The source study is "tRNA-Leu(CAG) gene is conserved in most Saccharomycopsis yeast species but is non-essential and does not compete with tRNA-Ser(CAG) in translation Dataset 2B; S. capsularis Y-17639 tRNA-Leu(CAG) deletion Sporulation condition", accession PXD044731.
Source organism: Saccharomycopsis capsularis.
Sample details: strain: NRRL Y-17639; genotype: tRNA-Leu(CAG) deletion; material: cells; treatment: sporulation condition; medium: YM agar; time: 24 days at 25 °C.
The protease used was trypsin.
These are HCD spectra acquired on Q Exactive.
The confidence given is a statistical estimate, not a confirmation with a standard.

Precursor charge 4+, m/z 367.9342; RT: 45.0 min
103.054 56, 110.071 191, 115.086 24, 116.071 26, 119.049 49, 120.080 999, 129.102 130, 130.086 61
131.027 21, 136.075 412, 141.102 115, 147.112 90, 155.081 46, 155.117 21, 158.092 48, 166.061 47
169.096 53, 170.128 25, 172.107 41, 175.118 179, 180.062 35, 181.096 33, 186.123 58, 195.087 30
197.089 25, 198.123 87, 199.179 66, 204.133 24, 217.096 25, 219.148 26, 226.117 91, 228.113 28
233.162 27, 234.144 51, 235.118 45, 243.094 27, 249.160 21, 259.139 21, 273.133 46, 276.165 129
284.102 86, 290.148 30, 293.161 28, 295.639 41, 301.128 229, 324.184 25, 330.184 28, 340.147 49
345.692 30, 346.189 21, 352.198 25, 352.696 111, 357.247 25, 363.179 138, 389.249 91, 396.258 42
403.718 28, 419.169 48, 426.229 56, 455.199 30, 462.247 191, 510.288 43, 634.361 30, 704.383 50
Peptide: YHPGYFGK[+57.0215]VGMR
Confidence: 0.90
PTMs: carbamidomethylation on K8
Precursor error: -0.3 ppm
Explained intensity: 56%
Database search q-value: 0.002
Observed mass: 1467.708 Da
Residues the ladder does not order: Y1-H2, P3-G4, G10-M11
Annotated peaks: y1 175.12, y3 363.18, y4 462.25, y5++ 324.18, y6 704.38, y6++ 352.70, y7++ 426.23, b2 301.13, b4 455.20, y1-NH3 158.09, a2 273.13, int. PG 155.08, int. HP 235.12, immonium H 110.07, immonium F 120.08, immonium Y 136.08